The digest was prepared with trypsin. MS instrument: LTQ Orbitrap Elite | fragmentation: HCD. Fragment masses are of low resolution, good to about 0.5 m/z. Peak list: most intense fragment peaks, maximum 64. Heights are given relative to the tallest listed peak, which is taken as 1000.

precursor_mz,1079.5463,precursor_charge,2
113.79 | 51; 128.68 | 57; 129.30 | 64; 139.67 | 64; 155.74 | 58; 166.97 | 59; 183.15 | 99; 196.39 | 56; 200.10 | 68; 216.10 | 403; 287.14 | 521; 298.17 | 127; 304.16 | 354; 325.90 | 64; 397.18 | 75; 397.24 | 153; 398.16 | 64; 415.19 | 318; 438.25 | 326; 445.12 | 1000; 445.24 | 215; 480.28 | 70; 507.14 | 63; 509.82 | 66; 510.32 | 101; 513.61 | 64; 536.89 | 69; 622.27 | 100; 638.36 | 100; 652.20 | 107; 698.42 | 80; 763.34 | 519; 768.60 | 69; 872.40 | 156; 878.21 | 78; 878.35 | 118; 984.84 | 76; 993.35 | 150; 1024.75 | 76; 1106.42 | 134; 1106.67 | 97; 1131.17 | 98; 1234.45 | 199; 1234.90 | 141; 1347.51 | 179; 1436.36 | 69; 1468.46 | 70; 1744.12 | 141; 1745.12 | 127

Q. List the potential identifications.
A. TNAQPISVIQIDDPNNPGEK(+8.01)
Probability correct: 0.99
Next best: n/a

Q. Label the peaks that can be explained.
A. b2+ at 216.10; b3+ at 287.14; b4-H2O+ at 397.24; b4+ at 415.19; y4+ at 438.25; y7+ at 763.34; y16++ at 872.40; y8+ at 878.35; y9+ at 993.35; y10+ at 1106.42; y11+ at 1234.45; y12+ at 1347.51; y16+ at 1744.12; y16+ M+1 at 1745.12